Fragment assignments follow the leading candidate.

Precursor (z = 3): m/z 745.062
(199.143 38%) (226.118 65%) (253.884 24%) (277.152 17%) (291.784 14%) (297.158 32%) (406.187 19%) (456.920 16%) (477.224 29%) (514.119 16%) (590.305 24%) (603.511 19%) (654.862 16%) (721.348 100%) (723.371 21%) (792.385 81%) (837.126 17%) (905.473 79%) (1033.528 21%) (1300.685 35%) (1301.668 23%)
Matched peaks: [(406.19, "y(3) +C(cam)AR"), (477.22, "y(4) +A"), (590.31, "y(5) +L"), (721.35, "y(6) +M"), (792.39, "y(7) +A"), (905.47, "y(8) +I"), (1300.69, "y(12)"), (199.14, "b(2) +VV"), (226.12, "PQ internal"), (277.15, "IY internal"), (297.16, "PQA internal")]
What it could be: {"VVIYMPMVPQAVIAMLAC(cam)AR": "very likely"}
Modifications: carbamidomethylation on C18
Chemical formula: C100H169N25O24S4
Bond coverage: 8 of 19
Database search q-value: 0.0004
Taxon: Nematostella vectensis
Measured neutral mass: 2232.164 Da

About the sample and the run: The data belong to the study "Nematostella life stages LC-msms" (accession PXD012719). Origin (species): Nematostella vectensis. Digestion of the proteins employed trypsin. MS/MS acquired on Q Exactive. Fragment peaks have been charge-reduced to 1+ wherever their charge could be determined.